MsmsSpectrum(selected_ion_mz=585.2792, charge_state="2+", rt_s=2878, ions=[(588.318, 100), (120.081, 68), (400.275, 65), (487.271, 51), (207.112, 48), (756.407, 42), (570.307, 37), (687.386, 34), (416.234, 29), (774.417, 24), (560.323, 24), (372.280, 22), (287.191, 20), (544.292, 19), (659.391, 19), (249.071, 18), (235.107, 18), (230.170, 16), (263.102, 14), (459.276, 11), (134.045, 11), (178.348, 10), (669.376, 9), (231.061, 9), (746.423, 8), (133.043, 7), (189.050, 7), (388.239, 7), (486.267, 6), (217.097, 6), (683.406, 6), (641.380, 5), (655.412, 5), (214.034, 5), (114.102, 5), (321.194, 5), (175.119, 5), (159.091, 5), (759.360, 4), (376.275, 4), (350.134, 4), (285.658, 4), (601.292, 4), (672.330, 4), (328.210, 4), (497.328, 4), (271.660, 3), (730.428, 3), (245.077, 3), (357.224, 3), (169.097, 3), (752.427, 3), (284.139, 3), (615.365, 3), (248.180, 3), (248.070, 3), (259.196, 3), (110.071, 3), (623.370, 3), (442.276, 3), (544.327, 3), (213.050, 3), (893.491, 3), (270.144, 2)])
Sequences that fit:
1) (+229.16)-GEATVSFDD (confidence 0.99)
Mods: a TMT 6/10/11-plex tag on the N-terminus | Theoretical neutral mass: 1168.5451 Da | Precursor mass error: -1.1 ppm | Share of listed intensity explained: 71% | Bond coverage: 8 of 8 | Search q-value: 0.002 | Measured neutral mass: 1168.544 Da
Explained peaks: 120.081 -> imm. F | 134.045 -> y1 | 207.112 -> int SF-CO | 217.097 -> int SF-H2O | 230.170 -> tag ion | 231.061 -> y2-H2O | 235.107 -> int SF | 249.071 -> y2 | 259.196 -> a1 | 263.102 -> int FD | 287.191 -> b1 | 350.134 -> int SFD | 388.239 -> a2 | 416.234 -> b2 | 459.276 -> a3 | 487.271 -> b3 | 560.323 -> a4 | 570.307 -> b4-H2O | 588.318 -> b4 | 659.391 -> a5 | 669.376 -> b5-H2O | 687.386 -> b5 | 746.423 -> a6 | 756.407 -> b6-H2O | 774.417 -> b6

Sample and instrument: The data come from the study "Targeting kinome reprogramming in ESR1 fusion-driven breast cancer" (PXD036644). Organisms in this study: Homo sapiens and Mus musculus. The sample: material: patient-derived xenograft tumor; clinical group: ER-positive breast cancer; fraction: 05. Digested with trypsin. The fragmentation method was HCD, and the measurements were made on LTQ Orbitrap.